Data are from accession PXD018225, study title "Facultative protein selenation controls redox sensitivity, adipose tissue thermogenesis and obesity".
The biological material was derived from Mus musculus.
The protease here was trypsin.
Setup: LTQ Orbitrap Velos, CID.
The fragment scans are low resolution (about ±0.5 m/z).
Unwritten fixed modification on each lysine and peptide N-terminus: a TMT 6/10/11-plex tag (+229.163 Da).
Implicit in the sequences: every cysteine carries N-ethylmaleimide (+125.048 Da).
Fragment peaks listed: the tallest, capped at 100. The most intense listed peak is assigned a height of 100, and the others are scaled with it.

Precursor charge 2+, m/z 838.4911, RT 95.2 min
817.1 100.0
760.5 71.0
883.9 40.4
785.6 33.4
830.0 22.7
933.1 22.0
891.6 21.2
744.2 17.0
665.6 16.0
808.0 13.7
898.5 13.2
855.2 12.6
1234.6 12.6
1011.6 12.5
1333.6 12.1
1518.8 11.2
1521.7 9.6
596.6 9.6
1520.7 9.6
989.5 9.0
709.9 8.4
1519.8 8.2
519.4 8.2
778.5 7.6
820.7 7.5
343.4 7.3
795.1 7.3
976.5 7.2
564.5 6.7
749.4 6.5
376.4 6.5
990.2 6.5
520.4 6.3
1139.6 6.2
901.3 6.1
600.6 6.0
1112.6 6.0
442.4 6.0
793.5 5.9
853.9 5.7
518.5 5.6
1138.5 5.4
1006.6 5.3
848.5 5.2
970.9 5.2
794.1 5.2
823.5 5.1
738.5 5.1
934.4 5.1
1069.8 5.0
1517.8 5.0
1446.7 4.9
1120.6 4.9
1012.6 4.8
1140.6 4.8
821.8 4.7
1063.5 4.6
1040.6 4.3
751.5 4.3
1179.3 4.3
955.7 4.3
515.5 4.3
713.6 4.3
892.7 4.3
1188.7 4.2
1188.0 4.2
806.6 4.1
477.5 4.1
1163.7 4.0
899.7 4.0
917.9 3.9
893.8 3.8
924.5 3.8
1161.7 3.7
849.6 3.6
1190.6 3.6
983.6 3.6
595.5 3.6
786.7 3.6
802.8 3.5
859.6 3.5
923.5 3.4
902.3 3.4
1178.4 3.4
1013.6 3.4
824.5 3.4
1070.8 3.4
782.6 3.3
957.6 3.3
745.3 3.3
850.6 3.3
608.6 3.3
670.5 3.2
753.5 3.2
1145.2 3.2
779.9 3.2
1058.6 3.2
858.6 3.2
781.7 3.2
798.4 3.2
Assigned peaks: 376.4 y1, 477.5 y2, 564.5 y3, 665.6 y4, 778.5 y5, 891.6 y6, 1006.6 y7, 1234.6 y8, 1333.6 y9, 343.4 b1, 442.4 b2, 670.5 b3, 785.6 b4, 898.5 b5, 1011.6 b6, 1112.6 b7, 760.5 y5-18, 989.5 y7-17, 786.7 b4 isotope, 892.7 y6 isotope, 899.7 b5 isotope, 1012.6 b6 isotope
Match: LVCDLITSTK
Confidence: 0.99
Theoretical neutral mass: 1674.9632 Da | Protein's organism: Mus musculus | Neutral mass: 1674.968 Da | Order not fixed by the main ion series: none